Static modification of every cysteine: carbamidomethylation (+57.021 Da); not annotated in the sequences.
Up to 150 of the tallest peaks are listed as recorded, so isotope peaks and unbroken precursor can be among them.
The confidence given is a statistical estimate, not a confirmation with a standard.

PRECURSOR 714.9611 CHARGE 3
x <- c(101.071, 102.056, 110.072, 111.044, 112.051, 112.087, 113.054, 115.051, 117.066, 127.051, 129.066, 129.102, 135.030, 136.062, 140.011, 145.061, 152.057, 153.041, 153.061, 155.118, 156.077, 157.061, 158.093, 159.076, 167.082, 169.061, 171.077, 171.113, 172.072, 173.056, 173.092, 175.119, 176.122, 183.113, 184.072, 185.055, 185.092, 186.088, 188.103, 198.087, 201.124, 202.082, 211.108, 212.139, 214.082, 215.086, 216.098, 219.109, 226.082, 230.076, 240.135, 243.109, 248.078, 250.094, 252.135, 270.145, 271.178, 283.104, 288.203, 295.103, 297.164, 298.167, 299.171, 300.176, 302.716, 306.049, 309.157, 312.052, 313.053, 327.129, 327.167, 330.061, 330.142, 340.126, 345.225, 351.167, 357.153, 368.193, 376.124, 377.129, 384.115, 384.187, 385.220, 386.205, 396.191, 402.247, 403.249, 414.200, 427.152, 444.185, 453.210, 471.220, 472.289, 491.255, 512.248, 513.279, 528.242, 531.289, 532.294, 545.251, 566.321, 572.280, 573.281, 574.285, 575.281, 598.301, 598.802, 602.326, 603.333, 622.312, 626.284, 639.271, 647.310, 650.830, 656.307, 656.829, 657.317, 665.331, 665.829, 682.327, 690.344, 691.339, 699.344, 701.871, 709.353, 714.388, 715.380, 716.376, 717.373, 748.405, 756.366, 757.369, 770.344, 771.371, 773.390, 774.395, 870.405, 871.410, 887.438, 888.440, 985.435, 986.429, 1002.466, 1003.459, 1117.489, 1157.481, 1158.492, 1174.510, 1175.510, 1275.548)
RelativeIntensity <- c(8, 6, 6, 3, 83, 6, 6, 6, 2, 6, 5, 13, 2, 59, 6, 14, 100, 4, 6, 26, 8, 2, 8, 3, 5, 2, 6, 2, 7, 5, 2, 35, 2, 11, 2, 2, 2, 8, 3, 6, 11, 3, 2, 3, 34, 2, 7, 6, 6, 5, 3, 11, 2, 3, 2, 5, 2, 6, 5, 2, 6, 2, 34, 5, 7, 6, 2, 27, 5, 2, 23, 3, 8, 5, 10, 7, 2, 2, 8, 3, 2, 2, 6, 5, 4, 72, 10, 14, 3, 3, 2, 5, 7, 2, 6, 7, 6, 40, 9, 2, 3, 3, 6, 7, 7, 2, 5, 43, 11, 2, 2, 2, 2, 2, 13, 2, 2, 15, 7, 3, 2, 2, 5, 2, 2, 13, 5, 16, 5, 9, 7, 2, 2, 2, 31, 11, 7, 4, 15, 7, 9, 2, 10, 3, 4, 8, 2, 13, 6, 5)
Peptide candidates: {"SGS(+79.97)ISGGQNTGDDNGNAEGGLR": 0.70, "SGSIS(+79.97)GGQNTGDDNGNAEGGLR": 0.15, "S(+79.97)GSISGGQNTGDDNGNAEGGLR": 0.10}
The site of the modification is ambiguous.
Observed mass: 2141.861 Da
Interpreted peaks for the first candidate:
101.071: Q immonium
102.056: E immonium
112.087: R-NH3 immonium
115.051: internal-GG
117.066: a2
127.051: b2-H2O
145.061: b2
158.093: y1-NH3
159.076: internal-TG
171.113: internal-GL
172.072: internal-NG
173.056: internal-GD
175.119: y1
176.122: y1 isotope
183.113: internal-IS-H2O
184.072: internal-SGG-H2O
186.088: internal-GQ
188.103: internal-NT-CO
198.087: internal-NT-H2O
201.124: internal-IS
202.082: internal-SGG
214.082: b3-H3PO4
215.086: b3-H3PO4 isotope
216.098: internal-NT
230.076: internal-DN
243.109: internal-QN
271.178: y2-NH3
288.203: y2
327.167: b4-H3PO4
330.142: internal-SGGQ
345.225: y3
357.153: internal-GGQN
385.220: y4-NH3
402.247: y4
403.249: y4 isotope
414.200: b5-H3PO4
471.220: b6-H3PO4
513.279: y5-H2O
528.242: b7-H3PO4
531.289: y5
532.294: y5 isotope
602.326: y6
603.333: y6 isotope
656.307: b8-H3PO4
657.317: b8-H3PO4 isotope
699.344: y7-NH3
756.366: y8-NH3
757.369: y8-NH3 isotope
770.344: b9-H3PO4
773.390: y8
774.395: y8 isotope
870.405: y9-NH3
871.410: y9-NH3 isotope
887.438: y9
888.440: y9 isotope
985.435: y10-NH3
986.429: y10-NH3 isotope
1002.466: y10
1003.459: y10 isotope
1117.489: y11
1157.481: y12-NH3
1158.492: y12-NH3 isotope
1174.510: y12
1175.510: y12 isotope
1275.548: y13

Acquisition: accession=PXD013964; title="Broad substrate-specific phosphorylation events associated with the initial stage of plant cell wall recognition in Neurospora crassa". Sample from Neurospora crassa. Sample conditions: strain: FGSC 2489; genotype: wild type; medium: Vogel's salts, pre-grown on 2% sucrose; treatment: D-glucose; dose: 2 mM; time: 2 minute; extract: IMAC phosphopeptide enrichment. The mass spectrometer used for acquisition was Q Exactive.